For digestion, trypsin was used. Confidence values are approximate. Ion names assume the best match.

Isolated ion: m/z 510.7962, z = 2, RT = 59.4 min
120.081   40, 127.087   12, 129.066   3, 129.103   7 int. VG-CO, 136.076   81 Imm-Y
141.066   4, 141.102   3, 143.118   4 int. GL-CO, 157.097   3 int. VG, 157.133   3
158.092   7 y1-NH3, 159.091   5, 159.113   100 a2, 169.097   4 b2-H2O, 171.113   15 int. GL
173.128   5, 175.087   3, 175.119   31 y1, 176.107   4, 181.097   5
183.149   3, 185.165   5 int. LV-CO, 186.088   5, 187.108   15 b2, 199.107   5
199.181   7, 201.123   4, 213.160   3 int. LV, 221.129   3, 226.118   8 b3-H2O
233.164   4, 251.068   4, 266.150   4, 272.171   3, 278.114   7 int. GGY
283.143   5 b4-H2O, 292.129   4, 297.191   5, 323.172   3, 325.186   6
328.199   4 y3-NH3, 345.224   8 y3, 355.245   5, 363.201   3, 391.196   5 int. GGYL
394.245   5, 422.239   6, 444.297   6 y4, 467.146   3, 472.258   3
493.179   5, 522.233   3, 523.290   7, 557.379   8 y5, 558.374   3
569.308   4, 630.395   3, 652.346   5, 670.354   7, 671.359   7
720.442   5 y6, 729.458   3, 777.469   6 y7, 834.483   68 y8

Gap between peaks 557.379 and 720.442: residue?
The gap amounts to 163.063; the matching residue is tyrosine (Y) at residue mass 163.063.

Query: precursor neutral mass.
The m/z less the proton mass (1.00728), all multiplied by 2, is 1019.578 Da.

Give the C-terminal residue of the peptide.
The residue is arginine (R).

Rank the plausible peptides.
SVGGYLVGLR
Est. probability: 99%

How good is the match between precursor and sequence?
Calculated m/z 510.7955 implies an error of +1.4 ppm.